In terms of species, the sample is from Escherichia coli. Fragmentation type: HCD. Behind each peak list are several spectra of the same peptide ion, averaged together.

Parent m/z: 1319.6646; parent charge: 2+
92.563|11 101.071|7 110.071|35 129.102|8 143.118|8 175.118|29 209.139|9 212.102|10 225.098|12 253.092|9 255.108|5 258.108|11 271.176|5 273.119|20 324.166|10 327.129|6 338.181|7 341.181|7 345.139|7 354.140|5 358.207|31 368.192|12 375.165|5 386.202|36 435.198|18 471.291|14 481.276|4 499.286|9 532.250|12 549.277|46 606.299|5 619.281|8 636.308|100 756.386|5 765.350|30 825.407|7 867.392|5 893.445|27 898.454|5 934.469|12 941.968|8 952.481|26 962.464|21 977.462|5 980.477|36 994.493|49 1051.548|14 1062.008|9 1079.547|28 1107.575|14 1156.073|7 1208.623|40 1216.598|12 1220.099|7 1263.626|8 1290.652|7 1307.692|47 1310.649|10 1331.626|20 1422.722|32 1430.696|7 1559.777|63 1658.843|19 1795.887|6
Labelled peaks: y5 636.308; y13 1559.777; y8 994.493; y11 1307.692; y4 549.277; y10 1208.623; b5 386.202; b10 980.477; imm(H) 110.071; y12 1422.722; a5 358.207; y6 765.350; y1 175.118; b11 1079.547; y7 893.445; a10 952.481; b10-H2O 962.464; internal SGAG 273.119; b13 1331.626; y14 1658.843; y3-NH3 435.198; y9 1107.575; a6 471.291; a11 1051.548; internal SH 225.098; b12 1216.598; b5-H2O 368.192; y4-NH3 532.250; internal QE 258.108; internal PN 212.102; precursor-H2O 2+ 1310.649; internal SHV 324.166; y18-NH3 2+ 1062.008; internal HD 253.092; b6 499.286; y16 2+ 941.968; y5-NH3 619.281; b14 1430.696; y2 338.181; b9-H2O 825.407; internal QES 345.139; imm(Q) 101.071; y15 1795.887; internal QES-H2O 327.129; y8-NH3 977.462; b8 756.386; internal ESH 354.140; internal PNY 375.165; y15 2+ 898.454; b6-H2O 481.276
Peptide matches:
* ISGAGIQESHVHDVTITKESPNYR (confidence 99%)
PTMs: none | Molecular formula: C113H180N34O39 | Calculated mass: 2637.3147 Da | Intensity explained: 91% | Bonds covered: 17 of 23 | Protein match: Inosine-5'-monophosphate dehydrogenase (guaB, P0ADG7) | Residues: 462-485 | Order not shown by the fragments: I1-G5, Q7-E8, P21-N22